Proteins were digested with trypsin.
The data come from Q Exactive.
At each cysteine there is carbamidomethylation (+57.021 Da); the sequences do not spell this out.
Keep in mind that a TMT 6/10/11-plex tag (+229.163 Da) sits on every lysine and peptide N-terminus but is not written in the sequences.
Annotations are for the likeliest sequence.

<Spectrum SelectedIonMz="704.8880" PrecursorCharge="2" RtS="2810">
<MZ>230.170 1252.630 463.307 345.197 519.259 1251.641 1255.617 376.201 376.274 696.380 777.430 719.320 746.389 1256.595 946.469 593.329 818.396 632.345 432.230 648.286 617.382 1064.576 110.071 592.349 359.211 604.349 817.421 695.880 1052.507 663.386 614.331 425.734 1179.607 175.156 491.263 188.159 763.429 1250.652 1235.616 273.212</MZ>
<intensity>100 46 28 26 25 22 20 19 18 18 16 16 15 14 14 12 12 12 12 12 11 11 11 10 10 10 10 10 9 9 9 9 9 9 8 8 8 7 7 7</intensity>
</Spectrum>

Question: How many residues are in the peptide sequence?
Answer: It contains 9 residues.

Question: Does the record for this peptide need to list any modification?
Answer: No modifications to list.

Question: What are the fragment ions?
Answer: {"y1": 376.27, "y2": 463.31, "y3": 592.35, "y4": 663.39, "y5": 777.43, "y8": 1064.58, "b1": 345.20, "b2": 432.23, "b3": 519.26, "b4": 632.35, "b5": 746.39, "b6": 817.42, "b7": 946.47, "b4-H2O": 614.33, "a3": 491.26, "a4": 604.35, "precursor-H2O^2+": 695.88, "precursor-NH3^2+": 696.38, "intact tag": 230.17}

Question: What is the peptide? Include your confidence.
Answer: {"DSSINAESK": 0.99}